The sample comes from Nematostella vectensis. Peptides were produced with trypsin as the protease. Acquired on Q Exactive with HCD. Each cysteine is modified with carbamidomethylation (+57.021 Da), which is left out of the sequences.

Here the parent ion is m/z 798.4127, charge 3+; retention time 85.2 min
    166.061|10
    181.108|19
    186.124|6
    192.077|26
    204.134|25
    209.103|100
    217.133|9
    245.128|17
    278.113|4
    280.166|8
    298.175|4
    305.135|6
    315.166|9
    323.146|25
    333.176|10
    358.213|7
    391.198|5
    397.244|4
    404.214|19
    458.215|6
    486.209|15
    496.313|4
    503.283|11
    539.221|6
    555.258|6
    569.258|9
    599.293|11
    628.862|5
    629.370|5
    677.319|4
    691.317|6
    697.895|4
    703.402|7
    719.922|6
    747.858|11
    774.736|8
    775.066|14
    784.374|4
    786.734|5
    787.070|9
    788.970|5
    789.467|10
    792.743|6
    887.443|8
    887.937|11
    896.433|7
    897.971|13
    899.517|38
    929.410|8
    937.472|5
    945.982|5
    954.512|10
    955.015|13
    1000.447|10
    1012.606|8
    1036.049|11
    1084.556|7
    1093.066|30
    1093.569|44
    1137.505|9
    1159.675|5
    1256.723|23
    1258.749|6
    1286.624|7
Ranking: {"AHNYLGQTDHPFLPVTVVAEGK": "99%"}
Modified residues: none
Chemical formula: C109H165N29O32
Calculated monoisotopic mass: 2392.2175 Da
Mass error: -0.5 ppm
Explained intensity: 84%
Bonds covered: 16 of 21
Protein's organism: Nematostella vectensis
Cleavage: one end was not made by the enzyme
Stretches of unproven order: G6-Q7, T8-D9, P14-V15, T16-V17, G21-K22
Assignments: 181.108 -> a2 | 186.124 -> y2-H2O | 204.134 -> y2 | 209.103 -> b2 | 217.133 -> internal PF-CO | 245.128 -> internal PF | 278.113 -> internal NY | 280.166 -> internal PVT-H2O | 298.175 -> internal PVT | 305.135 -> b3-H2O | 315.166 -> y3-H2O | 323.146 -> b3 | 333.176 -> y3 | 358.213 -> internal PFL | 391.198 -> internal NYL | 397.244 -> internal PVTV | 404.214 -> y4 | 458.215 -> a4 | 486.209 -> b4 | 496.313 -> internal PVTVV | 503.283 -> y5 | 569.258 -> b10 2+ | 599.293 -> b5 | 628.862 -> y12 2+ | 691.317 -> b12 2+ | 703.402 -> y7 | 747.858 -> b13 2+ | 774.736 -> y21 3+ | 775.066 -> y21 3+ 13C | 784.374 -> b7 | 792.743 -> precursor-NH3 3+ | 887.443 -> b16-H2O 2+ | 887.937 -> b16-NH3 2+ | 897.971 -> y17 2+ | 899.517 -> y9 | 937.472 -> b17-NH3 2+ | 945.982 -> b17 2+ | 954.512 -> y18 2+ | 955.015 -> y18 2+ 13C | 1000.447 -> b9 | 1012.606 -> y10 | 1036.049 -> y19 2+ | 1084.556 -> y20-NH3 2+ | 1093.066 -> y20 2+ | 1093.569 -> y20 2+ 13C | 1137.505 -> b10 | 1159.675 -> y11 | 1256.723 -> y12